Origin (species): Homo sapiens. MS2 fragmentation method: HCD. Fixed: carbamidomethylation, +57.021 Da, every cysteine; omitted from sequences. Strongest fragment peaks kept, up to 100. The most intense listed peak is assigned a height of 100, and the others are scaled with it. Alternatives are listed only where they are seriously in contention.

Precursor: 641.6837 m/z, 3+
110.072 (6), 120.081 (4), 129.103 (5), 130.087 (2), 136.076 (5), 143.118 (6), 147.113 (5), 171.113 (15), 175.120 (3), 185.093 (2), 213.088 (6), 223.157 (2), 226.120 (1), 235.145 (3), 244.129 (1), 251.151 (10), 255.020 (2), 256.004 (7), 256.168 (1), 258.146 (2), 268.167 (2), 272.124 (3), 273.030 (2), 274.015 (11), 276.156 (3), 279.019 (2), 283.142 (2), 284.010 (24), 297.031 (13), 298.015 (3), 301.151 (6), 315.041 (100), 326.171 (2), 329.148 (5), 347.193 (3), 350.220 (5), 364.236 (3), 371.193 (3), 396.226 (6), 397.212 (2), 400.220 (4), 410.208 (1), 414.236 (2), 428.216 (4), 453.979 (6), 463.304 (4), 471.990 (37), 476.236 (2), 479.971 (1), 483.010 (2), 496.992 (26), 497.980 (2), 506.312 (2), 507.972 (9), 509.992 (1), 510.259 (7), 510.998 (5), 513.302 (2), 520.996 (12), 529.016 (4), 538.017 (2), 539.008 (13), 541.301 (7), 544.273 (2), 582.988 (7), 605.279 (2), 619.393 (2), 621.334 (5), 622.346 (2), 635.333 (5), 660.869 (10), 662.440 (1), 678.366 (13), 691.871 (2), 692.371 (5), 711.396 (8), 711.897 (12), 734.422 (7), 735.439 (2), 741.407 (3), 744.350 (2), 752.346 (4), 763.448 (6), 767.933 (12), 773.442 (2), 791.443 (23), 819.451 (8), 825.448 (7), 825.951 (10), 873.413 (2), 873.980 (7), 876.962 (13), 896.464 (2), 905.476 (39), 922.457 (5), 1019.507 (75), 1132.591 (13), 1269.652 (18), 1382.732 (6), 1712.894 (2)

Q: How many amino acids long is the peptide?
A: It has 18 residues.

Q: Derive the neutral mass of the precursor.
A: 1922.029 Da, the result of (m/z minus 1.00728) times 3.

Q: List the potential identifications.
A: IGN[+0.9840]GVVIHLPGLFEEAEK (firm, 99%)

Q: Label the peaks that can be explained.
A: y1 (147.113), y2 (276.156), y3 (347.193), y4 (476.236), y5 (605.279), y6 (752.346), y8 (922.457), y9 (1019.507), y9++ (510.259), y10 (1132.591), y11 (1269.652), y11++ (635.333), y12 (1382.732), y12++ (691.871), y13++ (741.407), y15++ (819.451), y16++ (876.962), y17++ (905.476), b2 (171.113), b6 (541.301), b8 (791.443), b8++ (396.226), y1-H2O (129.103), y1-NH3 (130.087), y17-H2O++ (896.464), a2 (143.118), a3 (258.146), a6 (513.302), a8 (763.448), int GVV (256.168), int LPG (268.167), int N[+0.9840]GV (272.124), int GN[+0.9840]GV (329.148), int VIH (350.220), int IHL (364.236), int N[+0.9840]GVV (371.193), int VIHL (463.304), immonium H (110.072), immonium F (120.081)

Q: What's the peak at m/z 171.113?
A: The peak at m/z 171.113 is b2: the first 2 residues (IG), charge 1+.

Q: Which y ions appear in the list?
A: y1, y2, y3, y4, y5, y6, y8, y9, y10, y11, y12, y13, y15, y16 and y17.

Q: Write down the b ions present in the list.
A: b2, b6 and b8.